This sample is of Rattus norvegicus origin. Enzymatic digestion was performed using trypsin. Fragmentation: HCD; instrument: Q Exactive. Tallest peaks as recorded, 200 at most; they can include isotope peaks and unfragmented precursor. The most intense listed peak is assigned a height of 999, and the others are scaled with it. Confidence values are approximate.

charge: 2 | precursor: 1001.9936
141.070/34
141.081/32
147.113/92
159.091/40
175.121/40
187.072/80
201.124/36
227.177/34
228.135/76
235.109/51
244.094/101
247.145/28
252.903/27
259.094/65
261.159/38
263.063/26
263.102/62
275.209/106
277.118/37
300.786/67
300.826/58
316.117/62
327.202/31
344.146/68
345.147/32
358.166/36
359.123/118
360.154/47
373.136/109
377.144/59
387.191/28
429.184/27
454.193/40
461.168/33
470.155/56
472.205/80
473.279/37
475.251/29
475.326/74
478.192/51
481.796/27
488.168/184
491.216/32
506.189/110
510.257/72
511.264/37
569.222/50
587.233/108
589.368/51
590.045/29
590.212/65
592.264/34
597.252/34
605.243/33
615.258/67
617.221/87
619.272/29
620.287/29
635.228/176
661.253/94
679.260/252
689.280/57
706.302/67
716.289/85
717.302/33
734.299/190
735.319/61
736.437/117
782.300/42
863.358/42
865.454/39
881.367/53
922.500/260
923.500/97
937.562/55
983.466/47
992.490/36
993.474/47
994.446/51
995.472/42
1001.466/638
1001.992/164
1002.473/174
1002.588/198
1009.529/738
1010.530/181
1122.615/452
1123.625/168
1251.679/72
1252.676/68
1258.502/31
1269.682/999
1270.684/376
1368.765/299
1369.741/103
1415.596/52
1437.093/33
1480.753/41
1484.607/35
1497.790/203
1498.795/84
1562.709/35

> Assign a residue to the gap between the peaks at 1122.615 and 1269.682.
The step is 147.067; phenylalanine (F) has residue mass 147.068 and matches it.

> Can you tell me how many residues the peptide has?
18 residues long.

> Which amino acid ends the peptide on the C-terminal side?
K, lysine.

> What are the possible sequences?
FDGGEEVFLSGEFNSLKK [confident, 99%]

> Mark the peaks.
147.113 (y1), 187.072 (internal GE), 201.124 (internal LS), 235.109 (a2), 244.094 (internal GGE), 247.145 (internal VF), 259.094 (internal EE), 261.159 (internal FL), 263.102 (b2), 275.209 (y2), 277.118 (internal EF), 373.136 (internal GGEE), 377.144 (b4), 475.326 (y4), 478.192 (a5), 506.189 (b5), 589.368 (y5), 617.221 (b6-H2O), 635.228 (b6), 706.302 (a7), 716.289 (b7-H2O), 734.299 (b7), 736.437 (y6), 863.358 (b8-H2O), 881.367 (b8), 922.500 (y8), 923.500 (y8 isotope), 993.474 (parent-NH3²⁺), 994.446 (b9), 1001.992 (parent²⁺), 1009.529 (y9), 1010.530 (y9 isotope), 1122.615 (y10), 1123.625 (y10 isotope), 1251.679 (y11-H2O), 1252.676 (y11-H2O isotope), 1269.682 (y11), 1270.684 (y11 isotope), 1368.765 (y12), 1480.753 (y13-NH3), 1497.790 (y13), 1498.795 (y13 isotope)

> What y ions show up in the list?
y1, y2, y4, y5, y6, y8, y9, y10, y11, y12 and y13.

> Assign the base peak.
The peak at m/z 1269.682 is y11: the last 11 residues (FLSGEFNSLKK), charge 1+.